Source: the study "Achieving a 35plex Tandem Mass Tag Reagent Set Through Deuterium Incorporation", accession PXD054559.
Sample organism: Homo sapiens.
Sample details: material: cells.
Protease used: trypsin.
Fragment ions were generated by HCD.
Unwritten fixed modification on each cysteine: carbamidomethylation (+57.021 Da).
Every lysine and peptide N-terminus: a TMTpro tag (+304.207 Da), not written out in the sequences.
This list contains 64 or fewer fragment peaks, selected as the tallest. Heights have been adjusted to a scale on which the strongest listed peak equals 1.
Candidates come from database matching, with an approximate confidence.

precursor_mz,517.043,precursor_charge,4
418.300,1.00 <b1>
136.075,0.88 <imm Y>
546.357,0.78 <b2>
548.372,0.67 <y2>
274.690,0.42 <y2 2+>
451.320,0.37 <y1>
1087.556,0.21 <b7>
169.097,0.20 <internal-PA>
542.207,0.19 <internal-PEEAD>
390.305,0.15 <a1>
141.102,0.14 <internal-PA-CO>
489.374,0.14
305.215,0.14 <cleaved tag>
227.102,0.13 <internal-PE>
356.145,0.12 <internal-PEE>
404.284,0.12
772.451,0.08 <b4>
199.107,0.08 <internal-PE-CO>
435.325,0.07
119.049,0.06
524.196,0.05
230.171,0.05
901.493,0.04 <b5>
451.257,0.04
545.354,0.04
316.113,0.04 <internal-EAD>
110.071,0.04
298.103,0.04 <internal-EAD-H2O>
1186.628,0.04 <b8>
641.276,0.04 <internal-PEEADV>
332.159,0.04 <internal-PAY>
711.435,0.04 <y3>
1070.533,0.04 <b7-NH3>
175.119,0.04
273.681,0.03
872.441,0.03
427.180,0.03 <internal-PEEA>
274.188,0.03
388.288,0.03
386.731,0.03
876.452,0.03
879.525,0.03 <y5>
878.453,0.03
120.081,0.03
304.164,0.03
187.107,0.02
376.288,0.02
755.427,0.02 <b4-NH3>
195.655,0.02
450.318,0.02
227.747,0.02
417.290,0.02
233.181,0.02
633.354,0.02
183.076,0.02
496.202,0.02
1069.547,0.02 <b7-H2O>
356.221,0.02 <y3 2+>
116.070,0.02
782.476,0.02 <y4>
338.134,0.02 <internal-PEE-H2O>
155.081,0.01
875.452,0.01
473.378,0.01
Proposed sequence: LQPEEADVPAYPK, probability 99%
Modifications: only the fixed ones | Molecular formula: C82[13C]14H151N17[15N]4O28 | Calculated mass: 2064.1389 Da | Share of listed intensity explained: 84% | Bonds covered: 10 of 12 | Protein's organism: Homo sapiens | Observed mass: 2064.143 Da | Order not shown by the fragments: P3-E4, A6-D7